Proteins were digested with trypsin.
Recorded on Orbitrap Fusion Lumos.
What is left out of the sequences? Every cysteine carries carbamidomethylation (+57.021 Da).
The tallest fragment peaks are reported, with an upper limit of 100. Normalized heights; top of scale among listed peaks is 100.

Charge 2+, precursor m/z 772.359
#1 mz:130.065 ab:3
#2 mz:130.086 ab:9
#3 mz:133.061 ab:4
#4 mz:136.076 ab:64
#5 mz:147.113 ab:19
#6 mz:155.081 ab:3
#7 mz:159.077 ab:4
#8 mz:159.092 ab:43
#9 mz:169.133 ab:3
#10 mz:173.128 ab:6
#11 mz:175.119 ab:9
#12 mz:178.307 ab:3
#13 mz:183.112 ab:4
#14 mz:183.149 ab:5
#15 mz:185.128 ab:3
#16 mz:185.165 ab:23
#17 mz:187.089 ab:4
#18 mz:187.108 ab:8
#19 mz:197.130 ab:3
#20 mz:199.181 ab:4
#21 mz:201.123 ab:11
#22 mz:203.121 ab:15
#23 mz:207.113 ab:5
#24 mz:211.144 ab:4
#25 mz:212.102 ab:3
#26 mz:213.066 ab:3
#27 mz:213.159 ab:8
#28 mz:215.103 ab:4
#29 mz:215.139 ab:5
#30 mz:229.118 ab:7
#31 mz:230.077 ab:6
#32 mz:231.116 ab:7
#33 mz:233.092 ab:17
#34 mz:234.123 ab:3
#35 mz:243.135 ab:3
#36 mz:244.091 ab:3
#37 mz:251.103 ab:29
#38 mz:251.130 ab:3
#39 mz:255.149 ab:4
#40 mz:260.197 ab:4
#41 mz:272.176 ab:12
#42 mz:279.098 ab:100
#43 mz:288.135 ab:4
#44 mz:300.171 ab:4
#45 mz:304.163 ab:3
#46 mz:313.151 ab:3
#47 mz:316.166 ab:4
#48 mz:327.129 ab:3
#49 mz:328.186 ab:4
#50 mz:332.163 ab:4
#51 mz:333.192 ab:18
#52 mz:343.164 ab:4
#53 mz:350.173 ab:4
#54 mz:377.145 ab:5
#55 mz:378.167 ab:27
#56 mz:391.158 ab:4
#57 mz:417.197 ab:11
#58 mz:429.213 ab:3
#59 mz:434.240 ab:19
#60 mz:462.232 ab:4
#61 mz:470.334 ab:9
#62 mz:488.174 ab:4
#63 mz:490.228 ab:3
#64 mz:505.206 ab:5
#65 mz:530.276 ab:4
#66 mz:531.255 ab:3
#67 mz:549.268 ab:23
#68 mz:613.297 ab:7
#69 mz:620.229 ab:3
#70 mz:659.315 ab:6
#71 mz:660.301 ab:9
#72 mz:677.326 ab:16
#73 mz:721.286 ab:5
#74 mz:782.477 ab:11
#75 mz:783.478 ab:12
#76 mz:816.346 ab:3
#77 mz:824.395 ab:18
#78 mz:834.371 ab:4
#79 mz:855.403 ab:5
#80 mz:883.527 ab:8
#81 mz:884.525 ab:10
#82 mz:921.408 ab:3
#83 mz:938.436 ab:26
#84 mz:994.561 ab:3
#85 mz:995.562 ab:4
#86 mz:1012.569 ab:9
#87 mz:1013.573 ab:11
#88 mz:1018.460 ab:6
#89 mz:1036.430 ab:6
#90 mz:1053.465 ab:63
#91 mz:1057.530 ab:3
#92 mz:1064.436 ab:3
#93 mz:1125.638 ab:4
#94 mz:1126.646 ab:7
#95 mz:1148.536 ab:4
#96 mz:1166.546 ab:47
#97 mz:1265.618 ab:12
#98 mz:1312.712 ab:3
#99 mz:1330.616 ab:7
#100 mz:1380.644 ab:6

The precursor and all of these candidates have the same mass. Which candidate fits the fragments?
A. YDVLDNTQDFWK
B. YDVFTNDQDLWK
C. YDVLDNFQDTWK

C = YDVLDNFQDTWK. Count of matched b and y ions: 11 for A, 7 for B and 13 for C.

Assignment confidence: 99%
Ions assigned: 279.098 b2, 136.076 Imm-Y, 1053.465 y8, 1166.546 y9, 159.092 Imm-W, 251.103 a2, 378.167 b3, 938.436 y7, 549.268 y4, 185.165 internal-VL-CO, 147.113 y1, 434.240 y3, 824.395 y6, 333.192 y2, 677.326 y5, 1265.618 y10, 201.123 internal-LD-CO, 660.301 y5-NH3, 130.086 y1-NH3, 213.159 internal-VL, 187.108 internal-DV-CO, 229.118 internal-LD, 1036.430 y8-NH3, 1380.644 y11, 659.315 y5-H2O, 230.077 internal-DN, 505.206 internal-DNFQ, 377.145 internal-DNF, 350.173 a3, 316.166 y2-NH3, 215.103 internal-DV, 391.158 internal-FQD, 343.164 internal-LDN, 288.135 internal-TW, 328.186 internal-DVL, 1148.536 y9-H2O, 244.091 internal-QD, 531.255 y4-H2O, 490.228 internal-LDNF, 921.408 y7-NH3